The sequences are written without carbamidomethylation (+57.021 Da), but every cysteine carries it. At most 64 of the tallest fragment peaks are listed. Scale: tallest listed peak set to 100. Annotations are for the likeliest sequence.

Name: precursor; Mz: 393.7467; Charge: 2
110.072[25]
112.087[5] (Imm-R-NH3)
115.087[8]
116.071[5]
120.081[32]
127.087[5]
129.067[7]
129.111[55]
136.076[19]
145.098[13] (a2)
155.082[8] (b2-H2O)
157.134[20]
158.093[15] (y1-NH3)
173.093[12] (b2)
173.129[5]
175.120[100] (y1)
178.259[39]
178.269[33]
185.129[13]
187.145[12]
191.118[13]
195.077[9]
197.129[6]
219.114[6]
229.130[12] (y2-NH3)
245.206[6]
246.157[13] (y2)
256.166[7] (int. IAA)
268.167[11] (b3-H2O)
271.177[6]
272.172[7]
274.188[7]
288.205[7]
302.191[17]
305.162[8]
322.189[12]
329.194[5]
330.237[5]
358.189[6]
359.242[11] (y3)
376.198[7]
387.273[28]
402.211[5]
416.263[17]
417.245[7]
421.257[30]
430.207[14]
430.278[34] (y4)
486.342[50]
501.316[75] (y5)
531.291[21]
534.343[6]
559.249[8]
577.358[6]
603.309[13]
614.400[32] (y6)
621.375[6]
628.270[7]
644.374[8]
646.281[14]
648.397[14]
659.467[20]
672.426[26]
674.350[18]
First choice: ATIAAIAR
Reliability: 0.50
Runners-up: ATLAALAR, probability 0.50
The I/L forms fit the peaks equally well.

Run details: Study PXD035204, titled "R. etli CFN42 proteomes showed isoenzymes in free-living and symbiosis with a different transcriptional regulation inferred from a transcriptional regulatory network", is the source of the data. Sample: Rhizobium etli CFN 42. Proteins were cut into peptides with trypsin. The instrument in this experiment was LTQ; ions were fragmented by HCD.